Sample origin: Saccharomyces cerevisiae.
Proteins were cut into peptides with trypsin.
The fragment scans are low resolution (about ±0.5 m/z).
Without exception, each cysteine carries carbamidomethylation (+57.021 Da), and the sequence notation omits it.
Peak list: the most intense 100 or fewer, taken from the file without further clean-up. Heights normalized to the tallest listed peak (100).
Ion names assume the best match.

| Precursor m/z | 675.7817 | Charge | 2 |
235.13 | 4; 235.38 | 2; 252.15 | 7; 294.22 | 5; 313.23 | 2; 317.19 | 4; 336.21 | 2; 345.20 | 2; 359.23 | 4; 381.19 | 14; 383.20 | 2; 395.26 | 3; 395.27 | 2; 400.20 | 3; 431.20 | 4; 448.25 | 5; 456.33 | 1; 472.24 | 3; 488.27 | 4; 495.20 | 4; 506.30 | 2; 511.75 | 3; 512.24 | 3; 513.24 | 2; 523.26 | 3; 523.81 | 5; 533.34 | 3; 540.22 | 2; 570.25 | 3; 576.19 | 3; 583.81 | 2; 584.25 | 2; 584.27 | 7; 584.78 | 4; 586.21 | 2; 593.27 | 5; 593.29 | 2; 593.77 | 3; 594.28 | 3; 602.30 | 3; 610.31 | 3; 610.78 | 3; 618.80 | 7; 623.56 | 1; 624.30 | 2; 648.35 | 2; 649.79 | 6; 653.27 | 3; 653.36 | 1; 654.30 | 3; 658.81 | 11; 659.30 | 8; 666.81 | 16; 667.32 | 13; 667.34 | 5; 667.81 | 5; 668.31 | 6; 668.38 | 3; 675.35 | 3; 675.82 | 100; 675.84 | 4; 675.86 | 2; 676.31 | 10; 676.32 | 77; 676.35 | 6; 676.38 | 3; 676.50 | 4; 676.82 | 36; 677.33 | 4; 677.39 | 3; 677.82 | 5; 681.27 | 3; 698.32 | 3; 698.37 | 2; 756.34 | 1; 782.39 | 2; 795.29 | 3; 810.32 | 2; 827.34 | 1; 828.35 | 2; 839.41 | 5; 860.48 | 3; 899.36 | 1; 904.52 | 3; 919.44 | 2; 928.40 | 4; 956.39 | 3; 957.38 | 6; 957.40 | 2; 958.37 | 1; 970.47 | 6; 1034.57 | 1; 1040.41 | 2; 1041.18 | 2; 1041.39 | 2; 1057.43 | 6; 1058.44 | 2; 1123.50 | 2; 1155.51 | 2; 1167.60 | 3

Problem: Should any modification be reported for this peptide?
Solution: No, nothing to report.

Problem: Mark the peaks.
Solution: y2 +KF (294.22); y3 +T (395.26); y5 +EE (653.27); y6 +E (782.39); y7 +G (839.41); y8 +M (970.47); y10 2+ +HE (618.80); b2 +NH (252.15); b3 +E (381.19); b4 +M (512.24); b6 +GE (698.32); b7 +E (827.34); b8 +E (956.39); b9 +T (1057.43); b10 2+ +K (593.27); y4-H2O (506.30); b2-NH3 (235.13); b4-NH3 (495.20); b6-NH3 (681.27); b7-NH3 (810.32); b9-NH3 (1040.41); b10-H2O (1167.60); prec-H2O 2+ (666.81); b9 isotope (1058.44)

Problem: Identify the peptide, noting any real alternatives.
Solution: NHEMGEEETKF
Certainty: very strong

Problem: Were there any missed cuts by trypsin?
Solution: Missed after K10; count 1.

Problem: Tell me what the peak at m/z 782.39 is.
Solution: The peak at m/z 782.39 is y6: the last 6 residues (EEETKF), charge 1+.

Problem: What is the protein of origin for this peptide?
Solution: Tricalbin-1 (TCB1, Q12466), residues 1176 to 1186.